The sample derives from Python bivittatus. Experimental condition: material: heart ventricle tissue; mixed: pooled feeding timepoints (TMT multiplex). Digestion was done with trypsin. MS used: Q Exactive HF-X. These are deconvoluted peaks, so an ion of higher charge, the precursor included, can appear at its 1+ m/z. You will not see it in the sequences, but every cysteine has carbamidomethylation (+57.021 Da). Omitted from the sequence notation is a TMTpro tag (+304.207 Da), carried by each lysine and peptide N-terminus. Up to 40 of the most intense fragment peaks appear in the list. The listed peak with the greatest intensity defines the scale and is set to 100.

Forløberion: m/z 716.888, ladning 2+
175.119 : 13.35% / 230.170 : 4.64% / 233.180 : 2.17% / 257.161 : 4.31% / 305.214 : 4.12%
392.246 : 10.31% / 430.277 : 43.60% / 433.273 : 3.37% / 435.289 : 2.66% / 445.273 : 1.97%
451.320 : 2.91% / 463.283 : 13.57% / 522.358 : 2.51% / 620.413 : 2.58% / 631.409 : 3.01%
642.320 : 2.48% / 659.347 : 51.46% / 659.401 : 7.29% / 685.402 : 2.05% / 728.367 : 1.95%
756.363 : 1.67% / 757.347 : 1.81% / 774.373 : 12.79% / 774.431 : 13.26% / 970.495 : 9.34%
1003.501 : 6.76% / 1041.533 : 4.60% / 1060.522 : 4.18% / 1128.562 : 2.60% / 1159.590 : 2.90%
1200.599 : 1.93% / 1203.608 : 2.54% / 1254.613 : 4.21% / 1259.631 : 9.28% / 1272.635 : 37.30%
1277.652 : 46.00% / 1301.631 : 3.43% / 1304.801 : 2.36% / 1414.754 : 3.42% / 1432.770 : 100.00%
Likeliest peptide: SAPVN[Deamidated]NDGVVR
P(correct): 0.99
Modified residues: deamidation on N5; Formula: C54[13C]7H102N16[15N]2O21; Calculated monoisotopic mass: 1431.7642 Da; Protein: G-rich sequence factor 1 (GRSF1, A0A9F2RAJ3); Position in protein: 122-132; Observed mass: 1431.761 Da
Peak annotations: 175.119: y1, 430.277: y4, 659.347: y6, 774.373: y7, 970.495: y9, 1041.533: y10, 392.246: b1, 463.283: b2, 659.401: b4, 774.431: b5, 1003.501: b7, 1060.522: b8, 1159.590: b9, 257.161: y2-17, 642.320: y6-17, 756.363: y7-18, 757.347: y7-17, 445.273: b2-18, 435.289: a2, 631.409: a4, 1432.770: prec, 305.214: cleaved tag